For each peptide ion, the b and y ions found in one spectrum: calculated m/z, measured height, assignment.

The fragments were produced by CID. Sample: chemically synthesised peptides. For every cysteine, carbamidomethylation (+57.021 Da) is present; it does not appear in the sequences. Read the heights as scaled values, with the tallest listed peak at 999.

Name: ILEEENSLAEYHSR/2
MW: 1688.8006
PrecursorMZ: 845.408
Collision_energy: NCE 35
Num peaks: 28
262.15 71 y2
356.22 48 b3
399.21 262 y3
485.26 59 b4
538.76 36 y9++
562.27 714 y4
603.28 36 y10++
614.30 48 b5
667.80 155 y11++
691.32 571 y5
714.84 107 b12++
728.35 59 b6
732.32 476 y12++
762.35 999 y6
788.87 274 y13++
815.38 95 b7
875.44 392 y7
928.46 71 b8
962.47 464 y8
999.50 83 b9
1076.51 559 y9
1128.54 95 b10
1205.55 321 y10
1291.61 59 b11
1334.60 190 y11
1428.66 166 b12
1463.64 178 y12
1515.70 59 b13

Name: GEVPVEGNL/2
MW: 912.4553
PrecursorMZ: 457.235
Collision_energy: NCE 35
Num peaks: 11
187.07 110 b2
286.14 370 b3
303.17 130 y3
383.19 50 b4
432.21 160 y4
482.26 200 b5
531.28 30 y5
611.30 250 b6
628.33 999 y6
727.40 20 y7
782.37 70 b8

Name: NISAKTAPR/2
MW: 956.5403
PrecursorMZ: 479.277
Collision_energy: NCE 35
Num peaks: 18
175.12 20 y1
228.13 230 b2
272.17 60 y2
286.68 70 y5++
315.17 60 b3
322.20 20 y6++
343.21 130 y3
365.71 709 y7++
386.20 30 b4
422.26 130 y8++
444.26 450 y4
514.30 40 b5
572.35 240 y5
615.35 40 b6
643.39 260 y6
686.38 30 b7
730.42 999 y7
843.50 10 y8

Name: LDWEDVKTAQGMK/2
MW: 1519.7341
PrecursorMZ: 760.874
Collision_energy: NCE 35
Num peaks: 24
335.17 40 y3
415.20 40 b3
431.74 20 y8++
463.23 30 y4
489.26 30 y9++
534.27 60 y5
544.24 60 b4
553.78 40 y10++
622.30 10 b11++
635.32 220 y6
646.82 999 y11++
659.27 70 b5
687.82 10 b12++
704.33 170 y12++
763.41 20 y7
862.48 170 y8
977.51 210 y9
987.48 40 b8
1058.52 20 b9
1106.55 90 y10
1186.57 30 b10
1243.60 10 b11
1292.63 20 y11
1374.64 30 b12

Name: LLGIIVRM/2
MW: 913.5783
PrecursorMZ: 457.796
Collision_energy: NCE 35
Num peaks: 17
150.06 30 y1
227.18 330 b2
284.20 110 b3
306.16 40 y2
316.20 90 y5++
344.71 30 y6++
383.27 120 b7++
397.28 340 b4
401.25 70 y7++
405.23 210 y3
510.36 120 b5
518.31 549 y4
609.43 30 b6
631.40 50 y5
688.42 999 y6
765.53 90 b7
801.50 40 y7

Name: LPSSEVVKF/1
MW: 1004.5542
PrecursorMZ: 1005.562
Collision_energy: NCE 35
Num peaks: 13
294.18 30 y2
298.18 40 b3
385.21 20 b4
393.25 30 y3
492.32 60 y4
514.25 130 b5
613.32 679 b6
621.36 20 y5
708.39 100 y6
712.39 949 b7
795.42 190 y7
840.48 999 b8
892.48 100 y8

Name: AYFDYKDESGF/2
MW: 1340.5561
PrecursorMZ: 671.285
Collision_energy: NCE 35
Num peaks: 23
223.11 62 y2
235.11 358 b2
310.14 74 y3
382.18 111 b3
439.18 49 y4
452.20 12 b7++
480.70 25 y8++
497.20 160 b4
516.72 25 b8++
554.21 691 y5
560.24 25 b9++
588.75 99 b10++
635.77 99 y10++
660.27 111 b5
682.30 308 y6
788.36 49 b6
845.37 432 y7
903.39 37 b7
960.39 629 y8
1032.43 222 b8
1107.46 999 y9
1119.46 247 b9
1176.48 210 b10

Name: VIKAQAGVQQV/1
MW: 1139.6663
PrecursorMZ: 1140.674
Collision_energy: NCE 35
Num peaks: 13
374.20 20 y3
412.29 50 b4
540.35 170 b5
601.33 100 y6
611.39 250 b6
668.41 100 b7
729.39 130 y7
767.48 999 b8
800.43 210 y8
895.54 669 b9
928.52 529 y9
1023.59 999 b10
1041.61 180 y10

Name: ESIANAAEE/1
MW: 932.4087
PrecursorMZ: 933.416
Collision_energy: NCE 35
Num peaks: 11
330.17 20 b3
401.20 10 b4
419.18 30 y4
515.25 90 b5
533.22 130 y5
586.28 210 b6
604.26 200 y6
657.32 330 b7
717.34 110 y7
786.36 999 b8
804.37 40 y8